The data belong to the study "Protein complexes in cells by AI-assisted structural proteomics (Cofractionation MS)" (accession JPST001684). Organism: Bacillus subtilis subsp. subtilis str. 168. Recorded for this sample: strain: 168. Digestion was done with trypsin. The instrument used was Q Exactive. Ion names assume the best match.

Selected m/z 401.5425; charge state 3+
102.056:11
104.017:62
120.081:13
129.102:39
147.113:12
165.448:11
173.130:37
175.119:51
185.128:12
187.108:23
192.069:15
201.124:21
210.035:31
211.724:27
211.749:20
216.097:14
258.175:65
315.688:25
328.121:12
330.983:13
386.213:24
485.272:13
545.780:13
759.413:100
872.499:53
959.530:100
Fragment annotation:
102.056 imm E
173.130 int SL-CO
175.119 y1
185.128 int AL
201.124 int SL
216.097 a2
258.175 y4^2
315.688 y5^2
759.413 y6
872.499 y7
959.530 y8
Proposed peptides:
1. NESLEDALRR | 99%
PTMs: none; Elemental formula: C48H83N17O19; Calculated mass: 1201.6051 Da; Share of listed intensity explained: 60%; Taxon: Bacillus subtilis; Neutral mass: 1201.606 Da; Order not shown by the fragments: N1-E2, A7-R9